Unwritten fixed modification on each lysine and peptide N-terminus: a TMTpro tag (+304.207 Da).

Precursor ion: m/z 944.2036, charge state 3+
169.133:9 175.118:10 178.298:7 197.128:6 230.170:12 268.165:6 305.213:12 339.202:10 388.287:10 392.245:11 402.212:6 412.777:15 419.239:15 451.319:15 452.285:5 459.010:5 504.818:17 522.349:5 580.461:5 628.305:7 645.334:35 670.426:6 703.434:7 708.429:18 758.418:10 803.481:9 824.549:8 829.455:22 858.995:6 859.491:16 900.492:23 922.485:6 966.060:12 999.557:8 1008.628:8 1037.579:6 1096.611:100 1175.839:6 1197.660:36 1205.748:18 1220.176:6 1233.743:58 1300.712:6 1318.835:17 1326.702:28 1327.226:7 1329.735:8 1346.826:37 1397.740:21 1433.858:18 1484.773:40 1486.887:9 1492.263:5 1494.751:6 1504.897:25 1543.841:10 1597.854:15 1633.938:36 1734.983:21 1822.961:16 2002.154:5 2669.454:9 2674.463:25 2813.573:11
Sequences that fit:
1. SKPSPQLSAETPVAALPEFPR (prob. 99%)
Mods: only the fixed ones | Molecular formula: C116[13C]14H210N28[15N]4O37 | Theoretical neutral mass: 2829.5886 Da | Explained intensity: 81% | Backbone bonds with an ion: 16 of 20 | Source protein: Tensin-1 (Tns1, E9Q0S6) | Organism: Mus musculus | Measured neutral mass: 2829.589 Da
Interpreted peaks:
y1 175.12
y3 419.24
y5 645.33
y6 758.42
y7 829.46
y8 900.49
y9 999.56
y10 1096.61
y11 1197.66
y12 1326.70
y13 1397.74
y14 1484.77
y15 1597.85
y17 1822.96
y20^2+ 1220.18
b1 392.25
b2 824.55
b2^2+ 412.78
b4 1008.63
b4^2+ 504.82
b6 1233.74
b7 1346.83
b8 1433.86
b9 1504.90
b10 1633.94
b11 1734.98
b13^2+ 966.06
b14 2002.15
y3-NH3 402.21
y5-NH3 628.31
b8-H2O^2+ 708.43
b9-H2O 1486.89
b11-H2O^2+ 859.00
b11-NH3^2+ 859.49
a6 1205.75
a7 1318.84
int. PV-CO 169.13
int. PV 197.13
int. PVA 268.17
int. PQL 339.20
int. PVAAL 452.29
intact tag 305.21

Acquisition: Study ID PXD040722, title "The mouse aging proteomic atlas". The sample originates from Mus musculus. Conditions of this sample: strain: C57BL/6J; genotype: wild type; mixed in run: ages 6, 15, 24 and 30 months. Digestion enzyme: trypsin. Run on Orbitrap Fusion Lumos.